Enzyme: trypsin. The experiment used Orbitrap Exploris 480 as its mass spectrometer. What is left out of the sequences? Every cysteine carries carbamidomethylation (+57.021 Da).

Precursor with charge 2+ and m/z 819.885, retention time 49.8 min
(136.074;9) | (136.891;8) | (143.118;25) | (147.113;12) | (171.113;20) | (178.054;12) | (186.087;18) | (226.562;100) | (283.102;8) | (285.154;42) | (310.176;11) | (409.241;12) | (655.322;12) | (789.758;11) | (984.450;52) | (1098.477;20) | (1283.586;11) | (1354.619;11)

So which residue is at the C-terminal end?
Lysine, i.e. K.

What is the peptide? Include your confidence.
1) AVNAGQNPTMMDVYK: firm

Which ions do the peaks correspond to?
147.11 is y1, 310.18 is y2, 409.24 is y3, 1098.48 is y9, 1283.59 is y11, 1354.62 is y12, 171.11 is b2, 285.15 is b3, 655.32 is b7, 984.45 is b10, 143.12 is a2, 186.09 is internal NA, 136.07 is imm Y

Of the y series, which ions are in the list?
y1, y2, y3, y9, y11 and y12.

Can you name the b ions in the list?
b2, b3, b7 and b10.

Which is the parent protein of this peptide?
Carbohydrate ABC transporter substrate-binding protein, CUT1 family (SAMN02745226_00049, A0A1M7RR52), residues 332 to 346.

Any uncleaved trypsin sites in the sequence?
No missed sites.